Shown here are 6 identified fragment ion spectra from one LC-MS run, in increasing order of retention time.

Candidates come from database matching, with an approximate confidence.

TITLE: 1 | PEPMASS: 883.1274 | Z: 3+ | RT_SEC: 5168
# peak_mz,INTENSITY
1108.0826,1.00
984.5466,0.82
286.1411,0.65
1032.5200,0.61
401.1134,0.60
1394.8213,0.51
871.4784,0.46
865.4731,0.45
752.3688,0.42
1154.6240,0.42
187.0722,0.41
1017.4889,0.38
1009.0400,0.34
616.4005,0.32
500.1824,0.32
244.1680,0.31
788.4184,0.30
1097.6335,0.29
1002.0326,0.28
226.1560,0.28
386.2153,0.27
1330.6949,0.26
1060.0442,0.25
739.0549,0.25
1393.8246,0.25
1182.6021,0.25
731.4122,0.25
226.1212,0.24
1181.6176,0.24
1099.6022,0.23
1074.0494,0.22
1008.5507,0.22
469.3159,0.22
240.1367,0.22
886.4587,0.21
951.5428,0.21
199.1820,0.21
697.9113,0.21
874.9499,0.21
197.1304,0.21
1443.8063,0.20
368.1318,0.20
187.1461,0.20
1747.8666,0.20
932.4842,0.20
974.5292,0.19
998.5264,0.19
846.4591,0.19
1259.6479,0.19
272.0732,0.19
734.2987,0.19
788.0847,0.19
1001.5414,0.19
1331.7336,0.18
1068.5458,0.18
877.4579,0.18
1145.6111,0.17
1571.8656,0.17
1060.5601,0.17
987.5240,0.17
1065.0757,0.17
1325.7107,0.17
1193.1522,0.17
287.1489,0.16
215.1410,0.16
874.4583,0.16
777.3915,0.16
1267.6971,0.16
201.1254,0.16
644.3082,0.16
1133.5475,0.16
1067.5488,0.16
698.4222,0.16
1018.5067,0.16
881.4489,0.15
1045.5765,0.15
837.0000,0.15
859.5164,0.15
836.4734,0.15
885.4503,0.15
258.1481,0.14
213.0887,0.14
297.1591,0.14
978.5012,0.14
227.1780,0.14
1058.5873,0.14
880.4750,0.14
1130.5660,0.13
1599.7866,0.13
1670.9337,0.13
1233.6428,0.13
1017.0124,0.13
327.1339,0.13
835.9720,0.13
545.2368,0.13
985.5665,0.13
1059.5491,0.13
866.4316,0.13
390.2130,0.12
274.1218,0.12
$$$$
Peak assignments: [(244.17, "y2"), (469.32, "y4"), (731.41, "y6"), (859.52, "y7"), (974.53, "y8"), (1330.69, "y11"), (1443.81, "y12"), (1571.87, "y13"), (1670.93, "y14"), (835.97, "y14 2+"), (871.48, "y15 2+"), (1002.03, "y17 2+"), (1059.55, "y18 2+"), (1108.08, "y19 2+"), (1181.62, "y20 2+"), (1259.65, "y22 2+"), (187.07, "b2"), (286.14, "b3"), (226.16, "y2-H2O"), (258.15, "a3"), (877.46, "parent-NH3 3+"), (327.13, "PDN internal"), (545.24, "PDNFA internal"), (644.31, "PDNFAV internal"), (836.47, "y14 2+ 13C"), (1060.04, "y18 2+ 13C")]
Possible sequences:
1. EGVFPDNFAVQINELDKDFPKPK	0.99

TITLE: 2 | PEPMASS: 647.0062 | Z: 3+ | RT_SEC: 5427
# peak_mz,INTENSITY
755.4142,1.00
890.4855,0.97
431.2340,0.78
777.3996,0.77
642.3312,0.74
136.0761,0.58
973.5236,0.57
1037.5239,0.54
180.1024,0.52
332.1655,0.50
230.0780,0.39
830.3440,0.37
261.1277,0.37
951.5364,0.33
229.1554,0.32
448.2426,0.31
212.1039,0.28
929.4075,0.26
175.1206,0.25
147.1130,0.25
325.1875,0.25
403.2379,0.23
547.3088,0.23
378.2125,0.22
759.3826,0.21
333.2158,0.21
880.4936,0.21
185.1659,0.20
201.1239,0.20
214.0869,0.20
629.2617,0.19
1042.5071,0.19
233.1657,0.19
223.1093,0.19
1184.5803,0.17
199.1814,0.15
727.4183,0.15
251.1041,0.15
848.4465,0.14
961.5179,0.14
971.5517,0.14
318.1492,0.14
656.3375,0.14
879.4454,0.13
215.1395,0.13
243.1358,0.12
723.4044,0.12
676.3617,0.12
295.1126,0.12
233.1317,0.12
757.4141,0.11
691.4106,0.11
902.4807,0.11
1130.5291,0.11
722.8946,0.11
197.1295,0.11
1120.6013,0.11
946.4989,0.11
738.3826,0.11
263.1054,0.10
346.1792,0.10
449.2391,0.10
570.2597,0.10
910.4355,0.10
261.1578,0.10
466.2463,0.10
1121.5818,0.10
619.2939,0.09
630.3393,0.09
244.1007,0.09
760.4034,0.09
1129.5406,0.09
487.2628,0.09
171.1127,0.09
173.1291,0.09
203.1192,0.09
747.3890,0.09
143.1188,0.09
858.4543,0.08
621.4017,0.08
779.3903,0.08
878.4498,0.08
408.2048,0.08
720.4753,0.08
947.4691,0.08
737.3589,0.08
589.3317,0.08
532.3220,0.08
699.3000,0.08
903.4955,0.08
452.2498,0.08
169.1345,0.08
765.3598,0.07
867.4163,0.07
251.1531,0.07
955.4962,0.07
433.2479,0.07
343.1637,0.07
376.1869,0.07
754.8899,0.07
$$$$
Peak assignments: [(147.11, "y1"), (333.22, "y3"), (448.24, "y4"), (547.31, "y5"), (777.40, "y7"), (890.49, "y8"), (1037.52, "y9"), (1184.58, "y10"), (754.89, "y13 2+"), (261.13, "b2"), (332.17, "b3"), (431.23, "b4"), (642.33, "b6"), (755.41, "b7"), (902.48, "b8"), (229.16, "y2-NH3"), (973.52, "y9-CH4SO"), (722.89, "y13-CH4SO 2+"), (197.13, "b2-CH4SO"), (738.38, "b7-NH3"), (233.13, "a2"), (403.24, "a4"), (727.42, "a7"), (143.12, "AV-CO internal"), (171.11, "AV internal"), (173.13, "TV-CO internal"), (201.12, "TV internal"), (212.10, "PN internal"), (215.14, "LE-CO internal"), (243.14, "LE internal"), (295.11, "FM[Oxidation] internal"), (318.15, "M[Oxidation]AV internal"), (325.19, "PNL internal"), (619.29, "PNLFM[Oxidation] internal")]
Possible sequences:
1. LM[Oxidation]AVPNLFM[Oxidation]LETVDSVK	0.99

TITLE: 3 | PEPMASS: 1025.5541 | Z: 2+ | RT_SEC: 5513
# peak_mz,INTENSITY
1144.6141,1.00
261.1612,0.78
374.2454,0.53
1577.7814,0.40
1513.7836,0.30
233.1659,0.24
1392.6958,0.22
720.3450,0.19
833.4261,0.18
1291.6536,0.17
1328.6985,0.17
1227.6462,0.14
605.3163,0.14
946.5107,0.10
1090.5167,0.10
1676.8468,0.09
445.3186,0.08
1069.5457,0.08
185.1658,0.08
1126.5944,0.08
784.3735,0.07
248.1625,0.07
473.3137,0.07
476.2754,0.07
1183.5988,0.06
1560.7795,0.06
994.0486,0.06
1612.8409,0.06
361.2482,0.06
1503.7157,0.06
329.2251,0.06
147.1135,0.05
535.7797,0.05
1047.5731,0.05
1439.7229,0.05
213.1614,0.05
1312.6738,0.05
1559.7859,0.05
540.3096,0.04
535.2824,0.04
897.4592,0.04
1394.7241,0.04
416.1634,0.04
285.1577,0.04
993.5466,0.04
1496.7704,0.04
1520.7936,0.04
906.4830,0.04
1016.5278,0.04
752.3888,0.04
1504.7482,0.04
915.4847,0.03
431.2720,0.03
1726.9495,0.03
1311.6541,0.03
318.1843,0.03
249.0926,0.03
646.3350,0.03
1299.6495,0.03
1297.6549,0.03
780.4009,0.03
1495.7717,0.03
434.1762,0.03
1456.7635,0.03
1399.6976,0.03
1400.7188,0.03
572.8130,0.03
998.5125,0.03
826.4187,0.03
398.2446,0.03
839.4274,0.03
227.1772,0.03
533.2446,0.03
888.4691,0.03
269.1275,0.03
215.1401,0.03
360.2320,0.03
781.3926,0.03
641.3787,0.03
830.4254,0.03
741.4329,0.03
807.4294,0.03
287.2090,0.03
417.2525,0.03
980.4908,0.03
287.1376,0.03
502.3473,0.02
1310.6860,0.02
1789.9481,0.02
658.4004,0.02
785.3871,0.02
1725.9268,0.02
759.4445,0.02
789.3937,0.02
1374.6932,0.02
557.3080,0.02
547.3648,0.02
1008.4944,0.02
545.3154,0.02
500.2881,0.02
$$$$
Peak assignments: [(147.11, "y1"), (248.16, "y2"), (361.25, "y3"), (476.28, "y4"), (605.32, "y5"), (720.35, "y6"), (833.43, "y7"), (946.51, "y8"), (1047.57, "y9"), (1144.61, "y10"), (572.81, "y10 2+"), (1291.65, "y11"), (646.34, "y11 2+"), (1392.70, "y12"), (1577.78, "y14"), (789.39, "y14 2+"), (1676.85, "y15"), (1789.95, "y16"), (261.16, "b2"), (374.25, "b3"), (473.31, "b4"), (658.40, "b6"), (759.44, "b7"), (906.48, "b8"), (1126.59, "y10-H2O"), (1227.65, "y11-CH4SO"), (1328.70, "y12-CH4SO"), (1374.69, "y12-H2O"), (1456.76, "y13-CH4SO"), (1503.72, "y13-NH3"), (1513.78, "y14-CH4SO"), (1559.79, "y14-H2O"), (1560.78, "y14-NH3"), (780.40, "y14-H2O 2+"), (830.43, "y15-NH3 2+"), (1725.93, "y16-CH4SO"), (641.38, "b6-NH3"), (741.43, "b7-H2O"), (888.47, "b8-H2O"), (233.17, "a2"), (445.32, "a4"), (993.55, "parent-CH4SO 2+"), (1016.53, "parent-H2O 2+"), (185.17, "LV-CO internal"), (213.16, "LV internal"), (215.14, "TL internal"), (227.18, "LL internal"), (249.09, "TM[Oxidation] internal"), (269.13, "GQT-H2O internal"), (285.16, "VGQ internal"), (287.14, "GQT internal"), (398.24, "LVGQ internal"), (434.18, "GQTM[Oxidation] internal"), (540.31, "PTLLD internal"), (994.05, "parent-CH4SO 2+ 13C")]
Possible sequences:
1. FLLVGQTM[Oxidation]PTLLDEDLTK	0.99

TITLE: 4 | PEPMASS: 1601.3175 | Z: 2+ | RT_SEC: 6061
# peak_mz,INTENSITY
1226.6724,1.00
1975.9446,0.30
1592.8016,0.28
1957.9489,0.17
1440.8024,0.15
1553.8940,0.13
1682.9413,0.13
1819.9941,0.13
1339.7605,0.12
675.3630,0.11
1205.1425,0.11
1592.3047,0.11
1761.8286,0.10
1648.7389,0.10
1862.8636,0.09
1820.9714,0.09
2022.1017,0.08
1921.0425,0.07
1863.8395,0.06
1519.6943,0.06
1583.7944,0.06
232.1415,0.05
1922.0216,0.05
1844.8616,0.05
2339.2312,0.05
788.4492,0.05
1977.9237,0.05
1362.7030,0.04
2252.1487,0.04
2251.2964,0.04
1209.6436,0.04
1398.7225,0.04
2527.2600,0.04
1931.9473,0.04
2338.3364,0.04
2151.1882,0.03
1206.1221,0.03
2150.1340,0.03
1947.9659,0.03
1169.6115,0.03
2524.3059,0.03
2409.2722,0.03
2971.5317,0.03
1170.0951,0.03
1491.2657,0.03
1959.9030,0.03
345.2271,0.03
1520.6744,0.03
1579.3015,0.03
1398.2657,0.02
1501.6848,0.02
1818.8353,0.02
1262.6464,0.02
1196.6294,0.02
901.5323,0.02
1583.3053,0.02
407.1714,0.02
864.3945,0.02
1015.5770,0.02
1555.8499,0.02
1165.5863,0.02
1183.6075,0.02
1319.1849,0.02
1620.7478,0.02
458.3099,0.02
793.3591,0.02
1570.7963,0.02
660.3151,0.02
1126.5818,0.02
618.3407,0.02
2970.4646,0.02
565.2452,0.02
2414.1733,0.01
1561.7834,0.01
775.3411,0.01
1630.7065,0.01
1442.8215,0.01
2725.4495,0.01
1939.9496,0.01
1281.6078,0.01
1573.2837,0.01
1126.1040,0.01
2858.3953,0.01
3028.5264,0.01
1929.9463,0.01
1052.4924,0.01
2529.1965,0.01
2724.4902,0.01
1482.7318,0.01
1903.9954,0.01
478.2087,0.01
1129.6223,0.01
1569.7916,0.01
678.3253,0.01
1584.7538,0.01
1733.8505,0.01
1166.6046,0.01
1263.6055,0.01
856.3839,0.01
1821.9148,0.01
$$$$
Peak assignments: [(232.14, "y2"), (345.23, "y3"), (458.31, "y4"), (618.34, "y5"), (675.36, "y6"), (788.45, "y7"), (901.53, "y8"), (1015.58, "y9"), (1129.62, "y10"), (1226.67, "y11"), (1339.76, "y12"), (1440.80, "y13"), (1553.89, "y14"), (1682.94, "y15"), (1819.99, "y16"), (1921.04, "y17"), (2022.10, "y18"), (2150.13, "y19"), (1126.10, "y20 2+"), (1169.61, "y21 2+"), (2409.27, "y22"), (1205.14, "y22 2+"), (2524.31, "y23"), (1262.65, "y23 2+"), (1319.18, "y24 2+"), (1362.70, "y25 2+"), (1491.27, "y27 2+"), (407.17, "b3"), (478.21, "b4"), (565.25, "b5"), (678.33, "b6"), (793.36, "b7"), (864.39, "b8"), (1519.69, "b14"), (1648.74, "b15"), (1761.83, "b16"), (1862.86, "b17"), (1975.94, "b18"), (2414.17, "b22"), (2527.26, "b23"), (2970.46, "b27"), (1209.64, "y11-NH3"), (1904.00, "y17-NH3"), (1196.63, "y22-NH3 2+"), (1482.73, "y27-NH3 2+"), (660.32, "b6-H2O"), (775.34, "b7-H2O"), (1501.68, "b14-H2O"), (1630.71, "b15-H2O"), (1844.86, "b17-H2O"), (1957.95, "b18-H2O"), (1620.75, "a15"), (1947.97, "a18"), (1592.30, "parent-H2O 2+"), (1592.80, "parent-NH3 2+")]
Possible sequences:
1. GYWASLDASTQTTHELTIPNNLIGC[Carbamidomethyl]IIGR	0.99

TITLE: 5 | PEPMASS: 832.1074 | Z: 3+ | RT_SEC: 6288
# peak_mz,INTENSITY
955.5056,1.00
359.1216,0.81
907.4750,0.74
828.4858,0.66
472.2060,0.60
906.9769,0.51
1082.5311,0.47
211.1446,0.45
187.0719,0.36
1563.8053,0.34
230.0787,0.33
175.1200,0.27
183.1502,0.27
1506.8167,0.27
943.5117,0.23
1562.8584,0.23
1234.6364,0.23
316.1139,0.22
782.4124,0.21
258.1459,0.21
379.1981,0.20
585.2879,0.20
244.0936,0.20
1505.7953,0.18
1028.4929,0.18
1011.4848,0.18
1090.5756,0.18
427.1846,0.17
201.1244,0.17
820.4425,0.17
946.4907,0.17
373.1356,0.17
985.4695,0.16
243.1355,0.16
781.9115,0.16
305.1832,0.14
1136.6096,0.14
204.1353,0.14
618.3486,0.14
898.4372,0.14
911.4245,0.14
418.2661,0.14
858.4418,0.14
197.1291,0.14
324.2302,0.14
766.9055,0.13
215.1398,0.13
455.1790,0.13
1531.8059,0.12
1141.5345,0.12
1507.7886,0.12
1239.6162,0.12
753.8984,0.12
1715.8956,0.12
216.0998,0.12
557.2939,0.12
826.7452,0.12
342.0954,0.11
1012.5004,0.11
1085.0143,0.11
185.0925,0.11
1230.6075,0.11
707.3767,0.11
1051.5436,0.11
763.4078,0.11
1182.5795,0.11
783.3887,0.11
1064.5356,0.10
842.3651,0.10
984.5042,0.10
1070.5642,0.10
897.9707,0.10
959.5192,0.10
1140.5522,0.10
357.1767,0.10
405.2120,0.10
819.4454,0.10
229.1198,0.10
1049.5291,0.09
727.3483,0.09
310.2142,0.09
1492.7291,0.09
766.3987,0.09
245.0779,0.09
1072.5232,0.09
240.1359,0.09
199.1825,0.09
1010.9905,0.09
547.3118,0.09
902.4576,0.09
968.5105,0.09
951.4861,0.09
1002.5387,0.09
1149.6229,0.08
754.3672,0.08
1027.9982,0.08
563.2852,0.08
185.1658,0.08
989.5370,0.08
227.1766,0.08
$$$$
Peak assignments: [(204.14, "y2"), (305.18, "y3"), (418.27, "y4"), (547.31, "y5"), (618.35, "y6"), (828.49, "y8"), (943.51, "y9"), (1090.58, "y10"), (1234.64, "y12"), (1531.81, "y15"), (766.40, "y15 2+"), (1715.90, "y17"), (858.44, "y17 2+"), (906.98, "y18 2+"), (955.51, "y19 2+"), (230.08, "b2"), (359.12, "b3"), (472.21, "b4"), (585.29, "b5"), (201.12, "y4-NH3 2+"), (897.97, "y18-H2O 2+"), (946.49, "y19-H2O 2+"), (342.10, "b3-NH3"), (455.18, "b4-NH3"), (557.29, "a5"), (240.14, "SLG-H2O internal"), (258.15, "SLG internal"), (324.23, "LLP internal"), (357.18, "NEL internal"), (379.20, "PPPS internal"), (405.21, "LGSF internal"), (563.29, "PPPSPS internal"), (766.91, "y15 2+ 13C"), (907.48, "y18 2+ 13C")]
Possible sequences:
1. DNELLPPPSPSLGSFDPLAELTGK	0.90

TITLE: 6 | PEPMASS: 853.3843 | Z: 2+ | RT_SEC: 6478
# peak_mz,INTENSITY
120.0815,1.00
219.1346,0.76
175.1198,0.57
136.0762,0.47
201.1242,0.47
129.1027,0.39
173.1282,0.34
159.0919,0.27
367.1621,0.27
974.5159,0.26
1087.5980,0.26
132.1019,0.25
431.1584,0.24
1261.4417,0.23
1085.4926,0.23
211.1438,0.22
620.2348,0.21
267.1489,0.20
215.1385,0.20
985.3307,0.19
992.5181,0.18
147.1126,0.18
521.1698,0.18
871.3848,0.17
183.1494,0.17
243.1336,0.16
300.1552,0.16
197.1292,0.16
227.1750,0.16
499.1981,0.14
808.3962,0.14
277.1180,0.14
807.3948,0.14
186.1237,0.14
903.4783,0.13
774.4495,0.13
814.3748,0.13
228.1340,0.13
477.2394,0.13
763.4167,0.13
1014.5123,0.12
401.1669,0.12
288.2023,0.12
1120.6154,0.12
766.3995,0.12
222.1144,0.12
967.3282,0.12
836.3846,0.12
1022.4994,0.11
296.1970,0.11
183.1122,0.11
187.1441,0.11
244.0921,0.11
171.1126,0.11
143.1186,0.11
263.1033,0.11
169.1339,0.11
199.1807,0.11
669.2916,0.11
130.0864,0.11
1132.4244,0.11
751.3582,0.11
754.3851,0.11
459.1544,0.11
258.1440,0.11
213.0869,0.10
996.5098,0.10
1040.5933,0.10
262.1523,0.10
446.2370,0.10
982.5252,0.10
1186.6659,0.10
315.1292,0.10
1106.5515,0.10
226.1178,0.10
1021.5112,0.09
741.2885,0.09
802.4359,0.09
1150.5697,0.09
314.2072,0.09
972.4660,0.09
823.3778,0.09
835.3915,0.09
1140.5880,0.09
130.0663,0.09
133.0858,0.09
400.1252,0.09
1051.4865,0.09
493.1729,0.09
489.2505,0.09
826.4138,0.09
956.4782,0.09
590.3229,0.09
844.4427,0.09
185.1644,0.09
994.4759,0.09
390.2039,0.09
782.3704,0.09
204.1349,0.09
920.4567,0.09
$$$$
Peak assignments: [(132.10, "y1"), (219.13, "y2"), (985.33, "b8"), (1132.42, "b9"), (1261.44, "b10"), (201.12, "y2-H2O"), (314.21, "y3-H2O"), (967.33, "b8-H2O"), (267.15, "a2"), (390.20, "FEI internal"), (120.08, "imm F")]
Possible sequences:
1. FFDSEDEDFEILSL	0.90

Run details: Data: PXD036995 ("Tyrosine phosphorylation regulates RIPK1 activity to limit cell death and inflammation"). Organism of origin: Homo sapiens. Recorded for this sample: strain: HEK293T; material: cells; genotype: overexpression of Flag-tagged human RIPK1; treatment: anti-Flag pull-down of Flag-RIPK1; extract: anti-Flag immunoprecipitate, in-gel tryptic digest. Peptides were produced with trypsin as the protease. Spectra from Orbitrap Fusion, fragmentation method HCD.